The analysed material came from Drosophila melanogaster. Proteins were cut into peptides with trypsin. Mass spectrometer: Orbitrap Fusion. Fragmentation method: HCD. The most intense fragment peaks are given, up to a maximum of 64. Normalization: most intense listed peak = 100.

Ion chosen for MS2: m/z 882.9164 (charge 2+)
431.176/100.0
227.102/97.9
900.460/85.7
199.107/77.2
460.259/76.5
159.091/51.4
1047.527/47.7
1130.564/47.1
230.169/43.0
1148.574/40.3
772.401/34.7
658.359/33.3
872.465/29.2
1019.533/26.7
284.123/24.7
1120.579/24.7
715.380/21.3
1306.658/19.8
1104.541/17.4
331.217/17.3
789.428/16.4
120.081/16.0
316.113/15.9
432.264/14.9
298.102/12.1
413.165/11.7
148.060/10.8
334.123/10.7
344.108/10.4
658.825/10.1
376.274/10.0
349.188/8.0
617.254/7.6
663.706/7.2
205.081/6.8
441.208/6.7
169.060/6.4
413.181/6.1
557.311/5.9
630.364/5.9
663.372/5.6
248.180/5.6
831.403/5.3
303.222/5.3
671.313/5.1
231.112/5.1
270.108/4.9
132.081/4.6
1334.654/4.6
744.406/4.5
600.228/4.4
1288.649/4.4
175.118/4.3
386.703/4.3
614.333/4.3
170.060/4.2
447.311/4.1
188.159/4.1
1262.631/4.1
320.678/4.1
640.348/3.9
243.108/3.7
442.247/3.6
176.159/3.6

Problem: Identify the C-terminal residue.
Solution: The residue is glutamate (E).

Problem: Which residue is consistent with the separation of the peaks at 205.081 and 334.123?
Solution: A difference of 129.042 is observed; it matches glutamate (E), residue mass 129.043.

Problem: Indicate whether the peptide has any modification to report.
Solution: Yes, it is modified: a TMT 6/10/11-plex tag on the N-terminus.

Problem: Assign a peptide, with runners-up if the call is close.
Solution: {"[TMT6plex]-TEPTGGQFTWPEGE": 0.99}

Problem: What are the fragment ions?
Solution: 148.06 = y1 +E, 205.08 = y2 +G, 334.12 = y3 +E, 431.18 = y4 +P, 617.25 = y5 +W, 331.22 = b1 +[TMT6plex]-T, 460.26 = b2 +E, 557.31 = b3 +P, 658.36 = b4 +T, 715.38 = b5 +G, 772.40 = b6 +G, 900.46 = b7 +Q, 1047.53 = b8 +F, 1148.57 = b9 +T, 1334.65 = b10 +W, 316.11 = y3-H2O, 413.17 = y4-H2O, 442.25 = b2-H2O, 640.35 = b4-H2O, 1130.56 = b9-H2O, 303.22 = a1, 432.26 = a2, 630.36 = a4, 744.41 = a6, 872.47 = a7, 1019.53 = a8, 1120.58 = a9, 1306.66 = a10, 199.11 = internal-PT, 227.10 = internal-EP, 243.11 = internal-GGQ, 284.12 = internal-PEG, 413.18 = internal-WPE, 441.21 = internal-PTGGQ, 120.08 = immonium F, 159.09 = immonium W, 230.17 = intact tag

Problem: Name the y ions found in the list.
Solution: y1, y2, y3, y4 and y5.